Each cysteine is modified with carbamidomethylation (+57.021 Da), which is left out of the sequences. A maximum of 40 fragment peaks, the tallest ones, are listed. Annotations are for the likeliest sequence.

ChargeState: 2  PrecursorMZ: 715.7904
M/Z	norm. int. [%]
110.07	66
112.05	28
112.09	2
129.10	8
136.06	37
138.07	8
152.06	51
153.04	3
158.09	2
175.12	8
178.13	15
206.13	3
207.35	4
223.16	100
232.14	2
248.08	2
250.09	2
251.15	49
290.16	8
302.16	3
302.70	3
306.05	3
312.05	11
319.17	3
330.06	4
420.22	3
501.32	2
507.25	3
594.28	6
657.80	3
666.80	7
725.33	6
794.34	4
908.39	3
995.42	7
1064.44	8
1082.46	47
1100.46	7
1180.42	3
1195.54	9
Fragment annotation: imm. H 110.07, imm. R-17 112.09, y1-17 158.09, y1 175.12, a2 223.16, y2 232.14, b2 251.15, y3 319.17, y4 420.22, y5 507.25, y6 594.28, precursor-98^2+ 666.80, y7 725.33, y8-98 794.34, y9-98 908.39, y10-98 995.42, y11-98 1082.46, y11 1180.42, y12-98 1195.54
Rank 1: HISSNS(+79.97)MSSTSGR
Confidence: strong
Not ruled out: HISS(+79.97)NSMSSTSGR - very weak
Modifications: phosphorylation on S6
Theoretical neutral mass: 1429.5657 Da
Explained intensity: 61%
Bonds covered: 8 of 12
From protein: Spindle poison sensitivity protein Scp3 (NCU05007, Q7RWD0)
Location: 551-563

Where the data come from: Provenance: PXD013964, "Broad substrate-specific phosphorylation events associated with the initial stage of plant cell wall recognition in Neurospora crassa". Sample organism: Neurospora crassa. Conditions of this sample: strain: FGSC 2489; genotype: wild type; medium: Vogel's salts, pre-grown on 2% sucrose; treatment: D-galacturonic acid + L-rhamnose; dose: 1 mM each; time: 2 minute; extract: IMAC phosphopeptide enrichment. The proteins underwent trypsin digestion. The mass spectrometer was Q Exactive.